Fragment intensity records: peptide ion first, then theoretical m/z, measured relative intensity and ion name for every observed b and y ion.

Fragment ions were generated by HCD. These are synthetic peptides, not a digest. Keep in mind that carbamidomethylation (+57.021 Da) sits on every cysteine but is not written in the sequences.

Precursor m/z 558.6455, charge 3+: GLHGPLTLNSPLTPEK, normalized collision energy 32
147.113:0.12 y1
276.155:0.05 y2
308.172:0.16 b3
338.692:0.06 b7^2
342.700:0.45 y6^2
365.193:0.13 b4
373.208:0.99 y3
386.216:0.14 y7^2
395.235:0.04 b8^2
452.256:0.04 b9^2
474.256:0.38 y4
495.772:0.06 b10^2
575.330:0.24 b6
587.340:0.18 y5
676.378:0.48 b7
684.393:1.00 y6
771.425:0.48 y7
789.462:0.23 b8
885.468:0.40 y8
903.505:0.16 b9
990.537:0.07 b10
998.552:0.04 y9

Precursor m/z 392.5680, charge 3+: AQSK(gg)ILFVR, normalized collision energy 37
175.119:0.56 y1
200.103:0.26 b2
274.187:0.27 y2
287.135:0.04 b3
421.256:1.00 y3
529.273:0.03 b4
534.340:0.80 y4
642.357:0.01 b5
647.424:0.39 y5

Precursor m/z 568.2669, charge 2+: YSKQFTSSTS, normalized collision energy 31
106.050:0.23 y1
207.098:1.00 y2
251.103:0.24 b2
294.130:0.10 y3
378.190:0.07 b6^2
379.198:0.09 b3
421.706:0.08 b7^2
465.222:0.07 b8^2
482.209:0.09 y5
507.256:0.27 b4
515.746:0.04 b9^2
654.325:0.18 b5
755.372:0.22 b6
757.336:0.04 y7
842.404:0.24 b7
885.431:0.26 y8
929.436:0.26 b8
972.463:0.26 y9

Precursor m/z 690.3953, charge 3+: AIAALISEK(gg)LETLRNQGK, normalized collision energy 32
147.113:0.07 y1
185.128:0.56 b2
204.134:0.06 y2
256.166:0.71 b3
327.203:0.34 b4
332.193:0.03 y3
440.287:0.13 b5
446.236:0.07 y4
473.259:0.02 y8^2
529.801:0.02 y9^2
602.337:0.12 y5
650.870:0.13 y10^2
715.392:0.17 y11^2
758.908:1.00 y12^2
815.450:0.77 y13^2
816.469:0.40 y7
869.497:0.04 b15^2
871.992:0.42 y14^2
907.510:0.36 y15^2
943.029:0.74 y16^2
945.511:0.19 y8
1058.595:0.17 y9
1300.733:0.04 y10
1429.776:0.03 y11
1516.808:0.09 y12

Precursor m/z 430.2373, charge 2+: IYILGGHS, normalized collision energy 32
243.109:0.61 y2
277.155:0.89 b2
300.130:0.22 y3
357.152:0.89 y4
390.239:0.04 b3
470.236:1.00 y5
583.320:0.94 y6
746.383:0.44 y7

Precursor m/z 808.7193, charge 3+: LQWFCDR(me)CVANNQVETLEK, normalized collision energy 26
242.150:0.30 b2
276.155:0.02 y2
428.229:0.04 b3
490.287:0.02 y4
590.755:0.02 b8^2
619.330:0.03 y5
640.289:0.02 b9^2
675.808:0.02 b10^2
718.398:0.04 y6
732.829:0.02 b11^2
787.901:0.03 y13^2
846.457:0.02 y7
853.880:0.02 b13^2
903.414:0.01 b14^2
925.430:0.13 y15^2
960.500:0.04 y8
998.964:0.26 y16^2
1074.543:0.05 y9
1092.004:1.00 y17^2
1145.580:0.06 y10
1156.033:0.02 y18^2

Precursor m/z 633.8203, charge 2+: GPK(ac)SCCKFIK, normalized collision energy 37
147.113:0.88 y1
155.081:0.16 b2
260.197:0.15 y2
325.187:1.00 b3
407.265:0.09 y3
695.391:0.08 y5
860.375:0.14 b7
942.454:0.61 y7
1007.444:0.12 b8
1112.559:0.28 y8

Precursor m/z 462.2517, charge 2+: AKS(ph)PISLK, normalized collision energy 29
147.113:0.54 y1
200.139:0.75 b2
260.197:0.13 y2
347.229:0.55 y3
367.138:0.11 b3
426.733:0.39 y7^2
460.313:0.07 y4
557.366:1.00 y5
577.275:0.03 b5
724.364:0.43 y6
777.391:0.21 b7
852.459:0.03 y7

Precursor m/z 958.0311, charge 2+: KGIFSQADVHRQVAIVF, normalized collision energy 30
166.086:0.02 y1
186.124:0.01 b2
265.155:0.03 y2
299.208:0.07 b3
446.276:0.09 b4
533.308:0.04 b5
620.333:0.09 b11^2
661.367:0.04 b6
684.363:0.14 b12^2
732.404:0.05 b7
733.897:0.35 b13^2
735.397:0.01 y13^2
769.415:0.79 b14^2
825.957:1.00 b15^2
832.504:0.06 y7
847.431:0.11 b8
875.492:0.61 b16^2
893.984:0.04 y16^2
946.499:0.04 b9
969.563:0.11 y8
1068.631:0.11 y9
1083.558:0.03 b10
1183.658:0.05 y10
1239.659:0.03 b11
1254.695:0.09 y11
1382.754:0.04 y12
1469.786:0.05 y13